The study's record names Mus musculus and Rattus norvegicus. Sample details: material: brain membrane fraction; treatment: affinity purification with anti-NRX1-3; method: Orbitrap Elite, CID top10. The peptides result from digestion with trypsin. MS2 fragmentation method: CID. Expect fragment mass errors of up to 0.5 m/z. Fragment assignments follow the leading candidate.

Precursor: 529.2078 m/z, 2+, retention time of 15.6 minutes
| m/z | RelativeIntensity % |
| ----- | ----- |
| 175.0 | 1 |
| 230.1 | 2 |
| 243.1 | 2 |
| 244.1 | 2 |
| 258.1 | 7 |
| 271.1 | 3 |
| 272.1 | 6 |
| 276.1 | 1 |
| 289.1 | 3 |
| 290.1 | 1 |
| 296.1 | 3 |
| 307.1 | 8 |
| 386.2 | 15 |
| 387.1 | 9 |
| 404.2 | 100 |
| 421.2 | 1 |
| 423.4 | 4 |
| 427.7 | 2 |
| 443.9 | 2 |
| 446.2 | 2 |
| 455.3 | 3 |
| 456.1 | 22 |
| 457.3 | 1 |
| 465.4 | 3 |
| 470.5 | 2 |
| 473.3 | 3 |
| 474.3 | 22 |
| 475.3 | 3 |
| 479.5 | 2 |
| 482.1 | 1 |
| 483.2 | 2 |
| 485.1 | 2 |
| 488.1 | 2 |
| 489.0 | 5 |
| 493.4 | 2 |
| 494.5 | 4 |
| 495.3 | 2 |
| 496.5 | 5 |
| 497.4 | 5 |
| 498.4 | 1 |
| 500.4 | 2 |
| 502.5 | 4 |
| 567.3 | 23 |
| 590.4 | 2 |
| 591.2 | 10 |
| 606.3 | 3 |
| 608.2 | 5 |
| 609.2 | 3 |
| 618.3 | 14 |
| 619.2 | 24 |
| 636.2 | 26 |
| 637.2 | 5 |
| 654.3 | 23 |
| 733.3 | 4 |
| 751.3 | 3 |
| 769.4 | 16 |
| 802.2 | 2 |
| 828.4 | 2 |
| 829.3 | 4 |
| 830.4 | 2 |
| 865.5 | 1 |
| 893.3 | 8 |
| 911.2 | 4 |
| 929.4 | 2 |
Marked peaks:
307.1: y(2) +C[+57.0215]K
404.2: y(3) +P
567.3: y(4) +Y
654.3: y(5) +S
769.4: y(6) +D
465.4: y(7)++ +C[+57.0215]
289.1: b(2) +QC[+57.0215]
271.1: b(2)-H2O
272.1: b(2)-NH3
473.3: b(4)-H2O
636.2: b(5)-H2O
733.3: b(6)-H2O
893.3: b(7)-H2O
386.2: b(3)-H2O or y(3)-H2O
Suggested sequence: QC[+57.0215]DSYPC[+57.0215]K
Chance of being right: 99%
Formula: C42H64N12O16S2
Precursor mass error: +0.5 ppm
Explained intensity: 53%
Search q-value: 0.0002
Measured neutral mass: 1056.401 Da
Stretches of unproven order: C7-K8